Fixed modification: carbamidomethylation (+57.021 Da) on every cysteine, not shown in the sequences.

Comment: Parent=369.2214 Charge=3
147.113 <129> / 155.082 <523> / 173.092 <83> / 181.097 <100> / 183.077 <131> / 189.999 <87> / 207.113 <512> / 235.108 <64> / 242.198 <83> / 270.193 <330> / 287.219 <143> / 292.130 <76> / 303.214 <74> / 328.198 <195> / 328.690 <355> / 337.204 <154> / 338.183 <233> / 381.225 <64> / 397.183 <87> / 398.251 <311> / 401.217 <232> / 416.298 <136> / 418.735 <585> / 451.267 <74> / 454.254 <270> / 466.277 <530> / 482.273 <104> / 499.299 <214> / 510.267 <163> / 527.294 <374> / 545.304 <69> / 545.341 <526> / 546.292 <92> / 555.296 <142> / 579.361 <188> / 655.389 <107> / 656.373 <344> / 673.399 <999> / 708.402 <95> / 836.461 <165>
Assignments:
| m/z | ion |
|---|---|
| 147.11 | y1 +K |
| 303.21 | y2 +R |
| 466.28 | y3 +Y |
| 579.36 | y4 +L |
| 708.40 | y5 +E |
| 836.46 | y6 +Q |
| 418.74 | y6^2+ |
| 270.19 | b2 +RL |
| 398.25 | b3 +Q |
| 527.29 | b4 +E |
| 381.23 | b3-NH3 |
| 510.27 | b4-NH3 |
| 242.20 | a2 |
| 499.30 | a4 |
Leading candidate: RLQELYRK (0.99)
PTMs: none; Calculated mass: 1104.6404 Da; Backbone bonds with an ion: 6 of 7; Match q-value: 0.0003; Taxon: Homo sapiens; Order not shown by the fragments: R1-L2

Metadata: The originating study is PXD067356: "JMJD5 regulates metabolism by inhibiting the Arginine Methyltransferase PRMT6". The study's record names Homo sapiens and Mus musculus. The sample: genotype: JMJD5 wild type. The digesting enzyme was trypsin. MS2 spectra: HCD, acquired on Orbitrap Fusion Lumos.